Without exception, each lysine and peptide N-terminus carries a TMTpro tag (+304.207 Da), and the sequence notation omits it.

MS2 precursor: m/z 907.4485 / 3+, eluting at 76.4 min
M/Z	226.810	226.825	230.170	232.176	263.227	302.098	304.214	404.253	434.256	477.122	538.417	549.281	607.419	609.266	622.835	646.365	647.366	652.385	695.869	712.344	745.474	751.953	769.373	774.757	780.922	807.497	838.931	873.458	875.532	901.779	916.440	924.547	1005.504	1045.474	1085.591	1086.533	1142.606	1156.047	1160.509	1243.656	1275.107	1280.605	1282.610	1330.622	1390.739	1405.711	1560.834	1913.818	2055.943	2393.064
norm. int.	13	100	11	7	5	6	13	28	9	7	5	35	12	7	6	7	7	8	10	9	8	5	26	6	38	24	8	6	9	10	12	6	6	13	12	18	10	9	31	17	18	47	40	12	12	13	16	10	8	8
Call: EDYGFEDGLFTGYDAEKR
Estimated probability: 99%
Formula: C110[13C]14H180N24[15N]4O40 | Precursor error: -1.0 ppm | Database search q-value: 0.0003 | Precursor neutral mass: 2719.324 Da | Order not shown by the fragments: G8-L9, Y13-D14, A15-E16, K17-R18
Interpreted peaks: int EDG (302.098), y2++ (304.214), y4++ (404.253), b1 (434.256), b2 (549.281), y2 (607.419), y9++ (695.869), b3 (712.344), b4 (769.373), y11++ (780.922), y4 (807.497), precursor-NH3+++ (901.779), b5 (916.440), b6 (1045.474), y6 (1085.591), y16++ (1086.533), y7 (1142.606), b7 (1160.509), y8 (1243.656), b9 (1330.622), y9 (1390.739), y11 (1560.834), b14 (1913.818)

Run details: Proteins were subjected to digestion with trypsin. Instrument used: Orbitrap Fusion Lumos.